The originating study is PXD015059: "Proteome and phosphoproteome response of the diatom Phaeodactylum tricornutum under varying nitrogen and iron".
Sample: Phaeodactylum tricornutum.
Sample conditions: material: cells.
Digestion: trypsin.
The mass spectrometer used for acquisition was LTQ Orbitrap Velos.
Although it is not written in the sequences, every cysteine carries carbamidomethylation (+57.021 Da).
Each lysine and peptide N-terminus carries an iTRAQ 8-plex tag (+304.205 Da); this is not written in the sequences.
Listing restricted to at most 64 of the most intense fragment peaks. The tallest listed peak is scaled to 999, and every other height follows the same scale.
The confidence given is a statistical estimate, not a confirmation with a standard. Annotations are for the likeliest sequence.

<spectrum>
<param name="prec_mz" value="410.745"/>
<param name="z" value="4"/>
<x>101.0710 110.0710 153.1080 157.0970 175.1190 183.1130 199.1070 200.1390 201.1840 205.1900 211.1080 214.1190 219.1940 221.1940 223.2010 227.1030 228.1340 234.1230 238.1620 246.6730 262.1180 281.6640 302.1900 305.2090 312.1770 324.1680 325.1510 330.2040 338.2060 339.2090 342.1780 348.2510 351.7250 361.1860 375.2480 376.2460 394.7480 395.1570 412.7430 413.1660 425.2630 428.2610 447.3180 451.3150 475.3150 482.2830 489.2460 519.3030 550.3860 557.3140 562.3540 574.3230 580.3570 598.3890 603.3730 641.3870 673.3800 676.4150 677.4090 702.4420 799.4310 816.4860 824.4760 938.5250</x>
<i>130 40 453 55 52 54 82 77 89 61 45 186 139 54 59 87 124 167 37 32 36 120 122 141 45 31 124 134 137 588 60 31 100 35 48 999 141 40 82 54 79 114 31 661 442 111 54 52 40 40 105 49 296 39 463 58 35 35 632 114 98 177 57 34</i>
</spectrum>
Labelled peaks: 101.07 = imm. Q | 199.11 = int. PE-28 | 200.14 = int. VQ-28 | 214.12 = int. VN | 227.10 = int. PE | 228.13 = int. VQ | 234.12 = int. NF-28 | 262.12 = int. NF | 305.21 = intact tag | 330.20 = y3-18^2+ | 339.21 = y3^2+ | 342.18 = int. QVN | 348.25 = a1 | 361.19 = int. VNF | 376.25 = b1 | 412.74 = y4^2+ | 447.32 = a2 | 451.32 = y1 | 475.32 = b2 | 489.25 = int. QVNF | 519.30 = y6^2+ | 562.35 = y2-18 | 574.32 = y7-18^2+ | 580.36 = y2 | 603.37 = b3 | 677.41 = y3 | 702.44 = b4 | 816.49 = b5 | 824.48 = y4 | 938.53 = y5
Best candidate: AVQVNFPEK (near certain, 99%)
Chemical formula: C61[13C]14H122N18[15N]2O20 | Intensity explained: 69% | Backbone bonds with an ion: 8 of 8 | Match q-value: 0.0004 | Protein's organism: Phaeodactylum tricornutum